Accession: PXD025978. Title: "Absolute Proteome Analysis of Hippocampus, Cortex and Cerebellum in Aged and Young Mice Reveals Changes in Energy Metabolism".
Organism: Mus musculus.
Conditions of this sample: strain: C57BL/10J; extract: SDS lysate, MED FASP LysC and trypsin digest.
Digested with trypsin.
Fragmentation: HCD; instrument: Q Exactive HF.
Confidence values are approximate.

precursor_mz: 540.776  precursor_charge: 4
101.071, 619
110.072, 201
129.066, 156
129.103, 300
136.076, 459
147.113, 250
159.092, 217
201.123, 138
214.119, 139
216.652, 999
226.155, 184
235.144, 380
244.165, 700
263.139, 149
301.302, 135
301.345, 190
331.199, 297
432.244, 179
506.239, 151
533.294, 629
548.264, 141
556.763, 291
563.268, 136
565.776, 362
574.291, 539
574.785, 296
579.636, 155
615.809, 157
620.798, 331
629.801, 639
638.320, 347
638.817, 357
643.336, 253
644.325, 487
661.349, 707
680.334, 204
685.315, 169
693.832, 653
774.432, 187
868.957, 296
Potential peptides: {"VYWHREGTTQQLQTTSPK": "near certain"}
Calculated monoisotopic mass: 2159.0760 Da; Matched intensity: 67%; Cleavages seen: 10 of 17; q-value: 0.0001; Species: Mus musculus; Measured neutral mass: 2159.075 Da
Ions assigned: Q immonium at 101.071; H immonium at 110.072; y1-H2O at 129.103; Y immonium at 136.076; y1 at 147.113; W immonium at 159.092; y2-H2O at 226.155; a2 at 235.144; y2 at 244.165; b2 at 263.139; y3 at 331.199; y4 at 432.244; b8-H2O++ at 506.239; y5 at 533.294; b9-H2O++ at 556.763; b9++ at 565.776; b10-H2O++ at 620.798; b10++ at 629.801; y6-H2O at 643.336; y6-NH3 at 644.325; y6 at 661.349; b11-NH3++ at 685.315; b11++ at 693.832; y7 at 774.432